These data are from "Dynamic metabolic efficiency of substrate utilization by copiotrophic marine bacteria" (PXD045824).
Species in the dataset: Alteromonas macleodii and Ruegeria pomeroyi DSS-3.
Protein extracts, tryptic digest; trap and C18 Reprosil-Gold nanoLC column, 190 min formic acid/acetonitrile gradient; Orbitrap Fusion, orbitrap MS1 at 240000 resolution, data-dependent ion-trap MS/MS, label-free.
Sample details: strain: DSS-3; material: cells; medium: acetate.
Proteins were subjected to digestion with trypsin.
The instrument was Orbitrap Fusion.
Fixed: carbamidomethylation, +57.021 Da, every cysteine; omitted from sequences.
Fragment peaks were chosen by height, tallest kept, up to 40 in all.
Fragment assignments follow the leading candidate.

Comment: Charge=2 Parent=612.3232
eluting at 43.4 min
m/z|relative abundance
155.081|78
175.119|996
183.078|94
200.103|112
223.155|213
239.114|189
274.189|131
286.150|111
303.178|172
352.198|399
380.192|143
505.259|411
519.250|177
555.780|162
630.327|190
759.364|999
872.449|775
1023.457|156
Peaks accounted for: 175.119 [y1] | 303.178 [y2] | 630.327 [y5] | 759.364 [y6] | 872.449 [y7] | 505.259 [y8²⁺] | 555.780 [y9²⁺] | 352.198 [b3] | 286.150 [y2-NH3] | 239.114 [int. TH] | 380.192 [int. HIE]
Candidate: ITHIETPEQR 99%
PTMs: none | Molecular formula: C52H86N16O18 | Monoisotopic mass: 1222.6306 Da | Mass error: +1.0 ppm | Matched intensity: 83% | Bonds covered: 7 of 9 | Order not shown by the fragments: T6-E8